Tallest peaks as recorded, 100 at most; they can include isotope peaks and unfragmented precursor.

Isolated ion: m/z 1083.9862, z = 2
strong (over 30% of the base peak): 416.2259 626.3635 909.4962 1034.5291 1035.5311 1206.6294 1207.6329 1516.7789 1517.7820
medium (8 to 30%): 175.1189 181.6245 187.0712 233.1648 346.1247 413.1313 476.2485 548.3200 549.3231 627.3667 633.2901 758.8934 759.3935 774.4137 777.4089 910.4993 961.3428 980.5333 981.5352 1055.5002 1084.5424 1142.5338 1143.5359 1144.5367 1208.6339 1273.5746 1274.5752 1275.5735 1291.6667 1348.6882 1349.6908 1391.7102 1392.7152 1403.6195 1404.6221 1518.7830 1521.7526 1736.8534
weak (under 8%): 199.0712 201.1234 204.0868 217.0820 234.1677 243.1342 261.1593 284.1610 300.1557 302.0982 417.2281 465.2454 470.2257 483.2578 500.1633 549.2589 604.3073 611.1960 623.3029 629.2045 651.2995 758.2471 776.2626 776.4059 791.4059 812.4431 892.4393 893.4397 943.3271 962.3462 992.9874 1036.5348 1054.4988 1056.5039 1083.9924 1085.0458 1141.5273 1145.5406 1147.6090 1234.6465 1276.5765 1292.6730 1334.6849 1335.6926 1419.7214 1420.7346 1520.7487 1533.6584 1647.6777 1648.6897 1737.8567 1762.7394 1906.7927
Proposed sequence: EDGESEEGQPEAPWPLPSGR, 99%
Modifications: none; Molecular formula: C92H135N25O36; Calculated monoisotopic mass: 2165.9502 Da; Error: +3.5 ppm; Explained intensity: 40%; Cleavages seen: 11 of 19; Precursor neutral mass: 2165.958 Da
Annotated peaks:
1206.6294,y11
1207.6329,y11 M+1
416.2259,y4
909.4962,y8
626.3635,y6
910.4993,y8 M+1
980.5333,y9
175.1189,y1
1392.7152,y13 M+1
1208.6339,y11 M+2
1391.7102,y13
627.3667,y6 M+1
981.5352,y9 M+1
961.3428,b9
413.1313,b4-H2O
346.1247,int ESE
1521.7526,y14 M+1
943.3271,b9-H2O
629.2045,b6-H2O
1520.7487,y14
417.2281,y4 M+1
217.0820,a2
758.2471,b7-H2O
500.1633,b5-H2O
812.4431,y7
962.3462,b9 M+1
1334.6849,y12
302.0982,b3
776.2626,b7
1335.6926,y12 M+1
Likely also present: FLGSNDEEMSYDNNPYIR (2+, m/z 1082.47): b2 261.1593, y4 548.3200, y6 776.4059, y8 1054.4988, y9 1141.5273

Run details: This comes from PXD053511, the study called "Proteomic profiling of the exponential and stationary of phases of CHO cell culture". This one is from Cricetulus griseus. Recorded for this sample: strain: CHO-K1GS (non-antibody producing); material: cell pellet; medium: CD FortiCHO with 4 mM L-glutamine; treatment: cycloheximide before harvest; dose: 100 µg/ml for 5 min; time: 96 h (exponential phase). Cleaved with trypsin. The peptide ions were fragmented by HCD; the mass spectrometer was Orbitrap Eclipse.